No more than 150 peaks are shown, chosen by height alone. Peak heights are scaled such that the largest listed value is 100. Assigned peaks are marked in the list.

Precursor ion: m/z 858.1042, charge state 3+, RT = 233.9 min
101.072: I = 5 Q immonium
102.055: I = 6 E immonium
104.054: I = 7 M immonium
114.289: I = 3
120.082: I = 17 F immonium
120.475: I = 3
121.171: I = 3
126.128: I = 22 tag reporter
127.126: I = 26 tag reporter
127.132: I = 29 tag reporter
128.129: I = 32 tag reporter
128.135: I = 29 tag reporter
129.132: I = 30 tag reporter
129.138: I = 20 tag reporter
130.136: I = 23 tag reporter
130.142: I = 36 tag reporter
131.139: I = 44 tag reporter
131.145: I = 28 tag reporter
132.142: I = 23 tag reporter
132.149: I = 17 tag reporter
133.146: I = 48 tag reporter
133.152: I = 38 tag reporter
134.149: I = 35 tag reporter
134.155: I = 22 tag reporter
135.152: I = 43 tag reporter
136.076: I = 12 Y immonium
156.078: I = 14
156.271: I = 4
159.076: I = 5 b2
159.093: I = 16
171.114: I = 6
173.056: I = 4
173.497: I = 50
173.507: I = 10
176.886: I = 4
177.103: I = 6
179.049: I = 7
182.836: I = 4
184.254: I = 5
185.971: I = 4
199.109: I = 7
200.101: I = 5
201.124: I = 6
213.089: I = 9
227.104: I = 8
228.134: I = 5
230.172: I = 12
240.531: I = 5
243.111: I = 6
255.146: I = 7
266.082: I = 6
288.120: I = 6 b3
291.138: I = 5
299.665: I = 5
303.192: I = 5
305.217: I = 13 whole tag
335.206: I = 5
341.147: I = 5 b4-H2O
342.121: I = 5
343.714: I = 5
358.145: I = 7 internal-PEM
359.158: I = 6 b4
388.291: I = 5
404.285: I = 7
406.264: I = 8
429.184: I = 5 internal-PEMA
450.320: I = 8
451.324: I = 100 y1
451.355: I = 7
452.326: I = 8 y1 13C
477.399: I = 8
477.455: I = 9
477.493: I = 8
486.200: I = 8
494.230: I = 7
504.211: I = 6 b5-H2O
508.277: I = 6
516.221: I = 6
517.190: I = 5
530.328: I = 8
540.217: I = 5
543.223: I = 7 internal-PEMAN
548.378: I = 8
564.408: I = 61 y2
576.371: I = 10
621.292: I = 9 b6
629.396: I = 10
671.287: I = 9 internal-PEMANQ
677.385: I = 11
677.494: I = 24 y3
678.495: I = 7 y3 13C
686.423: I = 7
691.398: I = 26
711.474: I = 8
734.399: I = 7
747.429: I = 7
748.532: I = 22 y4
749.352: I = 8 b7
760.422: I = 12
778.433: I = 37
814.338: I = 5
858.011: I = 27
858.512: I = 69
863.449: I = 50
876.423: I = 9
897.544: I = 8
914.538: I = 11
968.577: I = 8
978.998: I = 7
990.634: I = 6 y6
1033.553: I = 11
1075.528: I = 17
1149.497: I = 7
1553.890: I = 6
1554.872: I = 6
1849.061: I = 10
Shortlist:
* TGEAYVQFEEPEMANQALLK(tmtpro): 99%
Modified residues: a TMTpro tag on K20 | Formula: C108[13C]7H179N25[15N]2O37S | Theoretical neutral mass: 2571.2851 Da | Precursor mass error: +2.2 ppm | Explained intensity: 55% | Species: Mus musculus | Residues whose order the peaks leave open: T1-G2, Y5-V6, F8-A14, N15-Q16

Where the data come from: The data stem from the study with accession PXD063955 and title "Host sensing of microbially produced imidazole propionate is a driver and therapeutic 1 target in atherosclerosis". The sample was sourced from Mus musculus. The study tests whether the microbial metabolite imidazole propionate (ImP) drives atherosclerosis through the imidazoline-1 receptor in myeloid cells. Mouse bone marrow-derived macrophages and embryonic fibroblasts were treated in vitro with or without ImP (10 µM), with or without the receptor antagonist AGN192403, for 3 h, then analysed by proteomics and phosphoproteomics. enzyme=trypsin. Instrument: Orbitrap Fusion (fragmentation by HCD).